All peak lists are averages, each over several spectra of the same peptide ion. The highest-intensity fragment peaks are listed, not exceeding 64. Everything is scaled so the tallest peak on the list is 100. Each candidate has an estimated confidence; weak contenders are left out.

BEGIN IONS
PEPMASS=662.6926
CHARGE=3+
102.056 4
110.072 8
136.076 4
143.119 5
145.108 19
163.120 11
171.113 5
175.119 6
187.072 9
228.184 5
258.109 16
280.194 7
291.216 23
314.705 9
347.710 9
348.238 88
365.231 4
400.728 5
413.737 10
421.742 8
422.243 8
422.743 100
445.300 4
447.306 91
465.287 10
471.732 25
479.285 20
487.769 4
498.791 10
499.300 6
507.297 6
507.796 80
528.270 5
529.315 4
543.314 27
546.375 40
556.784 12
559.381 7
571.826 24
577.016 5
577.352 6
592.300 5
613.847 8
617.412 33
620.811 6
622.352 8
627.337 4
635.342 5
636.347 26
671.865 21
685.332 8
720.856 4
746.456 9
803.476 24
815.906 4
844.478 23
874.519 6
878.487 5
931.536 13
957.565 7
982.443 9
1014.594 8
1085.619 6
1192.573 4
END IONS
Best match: [iTRAQ4plex]-K[iTRAQ4plex]AAS[Phospho]TDLGAGEAVVGK[iTRAQ4plex]
Reliability: 0.90
Next best: [iTRAQ4plex]-K[iTRAQ4plex]AAST[Phospho]DLGAGEAVVGK[iTRAQ4plex] - 0.05
Too few site-determining ions to place the modification firmly.
Modifications: an iTRAQ 4-plex tag on the N-terminus, an iTRAQ 4-plex tag on K1, phosphorylation on S4 and an iTRAQ 4-plex tag on K16 | Calculated mass: 1985.0560 Da | Order not fixed by the main ion series: K1-A3, S4-D6
Peaks accounted for, assuming the first:
- Imm-E, 102.056
- internal LG-CO, 143.119
- whole tag, 145.108
- internal LG, 171.113
- internal GE, 187.072
- internal AGE, 258.109
- b3^2, 280.194
- y1, 291.216
- b4-H3PO4^2, 314.705
- y2, 348.238
- b5-H3PO4^2, 365.231
- b6-H3PO4^2, 422.743
- y3, 447.306
- b6^2, 471.732
- b7-H3PO4^2, 479.285
- b8-H3PO4^2, 507.796
- b7^2, 528.270
- b9-H3PO4^2, 543.314
- y4, 546.375
- b8^2, 556.784
- b3, 559.381
- b10-H3PO4^2, 571.826
- b9^2, 592.300
- y5, 617.412
- b10^2, 620.811
- b11-H3PO4^2, 636.347
- b12-H3PO4^2, 671.865
- b11^2, 685.332
- b12^2, 720.856
- y6, 746.456
- y7, 803.476
- b6-H3PO4, 844.478
- y8, 874.519
- y9, 931.536
- b7-H3PO4, 957.565
- b8-H3PO4, 1014.594
- b9-H3PO4, 1085.619

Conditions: The sample was sourced from Mus musculus. The spectra were recorded with HCD fragmentation.